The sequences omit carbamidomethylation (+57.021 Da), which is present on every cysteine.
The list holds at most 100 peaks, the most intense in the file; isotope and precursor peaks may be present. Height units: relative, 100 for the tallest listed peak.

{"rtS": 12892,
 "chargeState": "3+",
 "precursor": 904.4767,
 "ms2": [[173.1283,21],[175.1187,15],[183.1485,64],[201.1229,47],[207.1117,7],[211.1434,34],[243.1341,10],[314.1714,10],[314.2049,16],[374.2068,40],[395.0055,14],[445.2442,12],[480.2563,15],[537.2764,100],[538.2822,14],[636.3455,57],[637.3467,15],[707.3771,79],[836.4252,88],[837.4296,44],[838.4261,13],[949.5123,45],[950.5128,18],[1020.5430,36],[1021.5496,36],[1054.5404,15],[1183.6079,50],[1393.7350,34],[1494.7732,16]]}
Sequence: SLIWTLNM[Oxidation]ELTPIYAIEAVGSFAR
Confidence: firm, 98%
Chemical formula: C125H195N29O36S; Theoretical neutral mass: 2710.4040 Da; Matched intensity: 95%; Bond coverage: 12 of 23; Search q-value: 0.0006; Precursor neutral mass: 2710.408 Da; Order not fixed by the main ion series: S1-L2, W4-T11, P12-I13, S21-A23
Assignments: y1 (175.1187); y4 (480.2563); y5 (537.2764); y6 (636.3455); y7 (707.3771); y8 (836.4252); y9 (949.5123); y10 (1020.5430); y11 (1183.6079); y13 (1393.7350); b2 (201.1229); b3 (314.2049); a2 (173.1283); internal-PI-CO (183.1485); internal-PI (211.1434); internal-EL (243.1341); internal-AIE (314.1714); internal-PIY (374.2068); internal-PIYA (445.2442); y5+i (538.2822); y6+i (637.3467); y8+i (837.4296); y8+2i (838.4261); y9+i (950.5128); y10+i (1021.5496)

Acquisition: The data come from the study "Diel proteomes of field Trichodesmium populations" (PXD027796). Conditions of this sample: organism: Trichodesmium; material: colonies of mixed morphology; setting: open ocean surface, subtropical Atlantic; extract: SDS protein extract, tryptic digest. The peptides come from proteins digested with trypsin. Tandem mass spectra were obtained on Q Exactive HF.